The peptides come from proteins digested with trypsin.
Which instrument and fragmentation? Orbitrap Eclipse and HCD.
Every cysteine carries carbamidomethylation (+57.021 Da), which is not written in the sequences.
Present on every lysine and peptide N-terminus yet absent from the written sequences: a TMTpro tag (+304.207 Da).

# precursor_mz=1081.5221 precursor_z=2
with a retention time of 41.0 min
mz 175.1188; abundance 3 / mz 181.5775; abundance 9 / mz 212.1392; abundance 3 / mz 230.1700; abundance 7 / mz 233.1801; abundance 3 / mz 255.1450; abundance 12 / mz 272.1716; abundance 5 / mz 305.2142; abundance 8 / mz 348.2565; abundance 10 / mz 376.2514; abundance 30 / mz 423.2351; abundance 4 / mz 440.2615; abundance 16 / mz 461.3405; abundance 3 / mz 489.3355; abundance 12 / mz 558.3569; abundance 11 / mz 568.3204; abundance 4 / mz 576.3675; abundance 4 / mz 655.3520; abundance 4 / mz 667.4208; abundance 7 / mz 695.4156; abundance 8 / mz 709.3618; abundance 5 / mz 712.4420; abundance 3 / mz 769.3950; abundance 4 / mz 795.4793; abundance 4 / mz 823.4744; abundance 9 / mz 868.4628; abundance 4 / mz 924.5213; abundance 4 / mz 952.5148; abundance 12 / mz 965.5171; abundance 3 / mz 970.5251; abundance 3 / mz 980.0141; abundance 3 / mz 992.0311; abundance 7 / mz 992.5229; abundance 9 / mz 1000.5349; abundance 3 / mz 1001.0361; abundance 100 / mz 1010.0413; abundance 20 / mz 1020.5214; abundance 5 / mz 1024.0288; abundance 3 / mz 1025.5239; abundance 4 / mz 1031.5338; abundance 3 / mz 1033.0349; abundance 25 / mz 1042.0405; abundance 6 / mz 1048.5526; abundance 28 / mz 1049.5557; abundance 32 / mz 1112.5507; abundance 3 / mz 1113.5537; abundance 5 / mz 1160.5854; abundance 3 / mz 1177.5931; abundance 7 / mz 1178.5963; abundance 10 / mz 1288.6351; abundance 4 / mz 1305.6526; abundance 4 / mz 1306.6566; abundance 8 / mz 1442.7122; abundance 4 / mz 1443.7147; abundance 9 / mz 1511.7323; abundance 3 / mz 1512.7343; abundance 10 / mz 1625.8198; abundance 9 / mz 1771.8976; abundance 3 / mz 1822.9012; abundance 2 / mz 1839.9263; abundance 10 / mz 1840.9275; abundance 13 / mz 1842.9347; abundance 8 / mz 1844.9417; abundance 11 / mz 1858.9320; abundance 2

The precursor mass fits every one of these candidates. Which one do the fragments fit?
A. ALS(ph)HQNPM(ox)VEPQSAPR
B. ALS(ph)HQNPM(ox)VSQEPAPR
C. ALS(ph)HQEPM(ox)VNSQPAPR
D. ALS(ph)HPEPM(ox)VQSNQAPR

It is C, ALS(ph)HQEPM(ox)VNSQPAPR. b and y ion matches: 5 for A, 5 for B, 10 for C and 4 for D.

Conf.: near certain, 99%
Ions assigned: y1 175.1188 | y2-NH3 255.1450 | y2 272.1716 | intact tag 305.2142 | a1 348.2565 | b1 376.2514 | y4-NH3 423.2351 | y4 440.2615 | a2 461.3405 | b2 489.3355 | b3-H3PO4 558.3569 | y5 568.3204 | y6 655.3520 | b4-H3PO4 695.4156 | y7 769.3950 | b5-H3PO4 823.4744 | y8 868.4628 | b6-H3PO4 952.5148 | y10-CH4SO 1048.5526 | y10-CH4SO isotope 1049.5557 | y10 1112.5507 | y11-CH4SO 1177.5931 | y12-CH4SO 1305.6526 | y13-CH4SO 1442.7122